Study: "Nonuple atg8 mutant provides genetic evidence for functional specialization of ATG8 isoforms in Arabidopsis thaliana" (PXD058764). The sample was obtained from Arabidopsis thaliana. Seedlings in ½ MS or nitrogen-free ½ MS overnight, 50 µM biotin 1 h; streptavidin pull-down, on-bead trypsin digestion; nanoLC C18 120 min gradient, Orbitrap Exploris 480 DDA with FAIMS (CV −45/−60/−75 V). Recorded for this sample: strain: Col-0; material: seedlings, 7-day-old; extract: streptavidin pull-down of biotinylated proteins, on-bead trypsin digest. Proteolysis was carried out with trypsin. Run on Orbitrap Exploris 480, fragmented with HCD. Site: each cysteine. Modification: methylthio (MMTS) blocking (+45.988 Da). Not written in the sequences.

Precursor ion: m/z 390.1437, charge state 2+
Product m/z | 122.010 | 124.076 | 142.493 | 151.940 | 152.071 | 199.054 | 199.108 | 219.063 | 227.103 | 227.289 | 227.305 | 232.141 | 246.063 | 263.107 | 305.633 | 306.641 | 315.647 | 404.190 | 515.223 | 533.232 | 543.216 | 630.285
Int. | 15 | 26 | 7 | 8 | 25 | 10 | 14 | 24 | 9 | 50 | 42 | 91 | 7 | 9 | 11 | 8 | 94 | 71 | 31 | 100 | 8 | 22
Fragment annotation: y2 = 232.14 | y4 = 404.19 | y5 = 533.23 | y6 = 630.29 | y6(2+) = 315.65 | y5-H2O = 515.22 | y6-H2O(2+) = 306.64 | a1 = 122.01 | a2 = 219.06 | internal PE-CO = 199.11 | internal PE = 227.10
Leading candidate: CPEGDGR
Match confidence: 0.99
Mass error: -1.2 ppm
Explained intensity: 70%
Organism: Achromobacter lyticus
Order not fixed by the main ion series: G4-D5, G6-R7